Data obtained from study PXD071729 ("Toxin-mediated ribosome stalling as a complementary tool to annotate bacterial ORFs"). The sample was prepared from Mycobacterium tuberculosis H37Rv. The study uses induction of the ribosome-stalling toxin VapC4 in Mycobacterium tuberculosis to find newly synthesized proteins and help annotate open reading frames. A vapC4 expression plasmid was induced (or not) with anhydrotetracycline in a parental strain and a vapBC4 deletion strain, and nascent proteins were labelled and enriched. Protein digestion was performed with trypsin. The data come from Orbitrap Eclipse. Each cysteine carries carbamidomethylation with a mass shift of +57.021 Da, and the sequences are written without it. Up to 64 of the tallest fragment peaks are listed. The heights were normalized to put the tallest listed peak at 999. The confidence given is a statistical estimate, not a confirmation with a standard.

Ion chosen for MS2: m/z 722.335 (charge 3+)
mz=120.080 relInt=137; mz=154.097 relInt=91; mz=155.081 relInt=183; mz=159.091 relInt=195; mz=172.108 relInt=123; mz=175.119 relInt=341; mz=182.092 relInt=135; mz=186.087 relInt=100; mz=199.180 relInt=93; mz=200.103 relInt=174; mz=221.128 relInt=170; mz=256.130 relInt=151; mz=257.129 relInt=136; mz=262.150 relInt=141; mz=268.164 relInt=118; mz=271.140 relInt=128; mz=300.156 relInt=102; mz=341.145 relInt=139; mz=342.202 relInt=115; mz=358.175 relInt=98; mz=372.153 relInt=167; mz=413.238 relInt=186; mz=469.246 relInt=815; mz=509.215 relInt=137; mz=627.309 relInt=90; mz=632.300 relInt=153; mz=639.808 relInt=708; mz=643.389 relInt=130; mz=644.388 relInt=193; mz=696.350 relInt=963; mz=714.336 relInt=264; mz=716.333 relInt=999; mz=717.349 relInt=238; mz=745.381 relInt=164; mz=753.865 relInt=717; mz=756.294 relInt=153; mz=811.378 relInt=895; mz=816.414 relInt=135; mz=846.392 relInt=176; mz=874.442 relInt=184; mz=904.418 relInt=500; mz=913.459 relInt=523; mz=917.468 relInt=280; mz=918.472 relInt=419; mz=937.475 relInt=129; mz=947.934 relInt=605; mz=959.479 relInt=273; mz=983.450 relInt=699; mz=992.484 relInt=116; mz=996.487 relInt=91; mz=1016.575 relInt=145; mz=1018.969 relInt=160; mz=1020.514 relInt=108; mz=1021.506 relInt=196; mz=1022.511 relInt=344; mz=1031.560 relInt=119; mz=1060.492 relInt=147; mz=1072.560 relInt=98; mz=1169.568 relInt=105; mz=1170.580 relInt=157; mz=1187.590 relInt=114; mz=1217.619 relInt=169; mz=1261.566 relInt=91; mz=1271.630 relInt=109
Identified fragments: 175.12 y(1)+ | 469.25 y(7)++ | 639.81 y(10)++ | 696.35 y(11)++ | 753.87 y(12)++ | 811.38 y(13)++ | 904.42 y(14)++ | 947.93 y(15)++ | 983.45 y(16)++ | 1018.97 y(17)++ | 200.10 b(2)+ | 271.14 b(3)+ | 358.18 b(4)+ | 182.09 b(2)-H2O+ | 341.15 b(4)-NH3+ | 756.29 b(7)-H2O+ | 172.11 a(2)+ | 716.33 p-H2O+++ | 159.09 Imm-W
Ranked matches:
1. QAASWDDLPEDIRNTYDR, 0.99
Modifications: none; Calculated mass: 2163.9821 Da; Matched intensity: 53%; Backbone bonds with an ion: 10 of 17; Protein's organism: Mycobacterium tuberculosis; Measured neutral mass: 2163.983 Da; Stretches of unproven order: P9-D11, I12-D17
Probably co-isolated: LLDAITALSAPDSR, 2+, precursor 721.90. Ions: 262.15 y(2)+ | 342.20 b(3)+ | 413.24 b(4)+ | 632.30 y(6)+ | 745.38 y(7)+ | 917.47 y(9)+